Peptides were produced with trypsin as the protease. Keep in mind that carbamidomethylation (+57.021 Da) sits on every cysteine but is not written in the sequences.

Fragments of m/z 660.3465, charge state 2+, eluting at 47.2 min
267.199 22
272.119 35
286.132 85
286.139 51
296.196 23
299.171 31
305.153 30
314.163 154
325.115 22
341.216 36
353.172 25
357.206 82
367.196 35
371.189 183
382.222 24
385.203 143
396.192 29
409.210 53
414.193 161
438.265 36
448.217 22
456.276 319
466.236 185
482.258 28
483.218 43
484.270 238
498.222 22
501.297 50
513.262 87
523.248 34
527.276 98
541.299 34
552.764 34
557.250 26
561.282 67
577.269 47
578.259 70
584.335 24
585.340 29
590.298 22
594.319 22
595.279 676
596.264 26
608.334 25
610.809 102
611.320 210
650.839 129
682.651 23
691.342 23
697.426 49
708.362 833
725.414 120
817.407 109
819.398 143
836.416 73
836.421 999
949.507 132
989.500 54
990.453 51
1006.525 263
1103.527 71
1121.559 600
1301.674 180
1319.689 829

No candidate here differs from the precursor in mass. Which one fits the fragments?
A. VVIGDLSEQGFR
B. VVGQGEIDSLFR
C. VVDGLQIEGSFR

Answer: C
In terms of matched b and y ions, the counts are 5 for A, 3 for B and 12 for C.

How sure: 0.99
Assigned peaks: 836.421: y7 | 708.362: y6 | 1319.689: parent | 595.279: y5 | 1121.559: y10 | 456.276: a5 | 1006.525: y9 | 484.270: b5 | 466.236: y4 | 371.189: b4 | 414.193: int DGLQ | 314.163: b3 | 385.203: int VDGL | 819.398: y7-NH3 | 949.507: y8 | 725.414: b7 | 610.809: y11++ | 1103.527: y10-H2O | 578.259: y5-NH3 | 561.282: y10++ | 989.500: y9-NH3 | 286.139: int DGL | 577.269: y5-H2O | 552.764: y10-NH3++ | 299.171: int GLQ | 691.342: y6-NH3 | 594.319: b6-H2O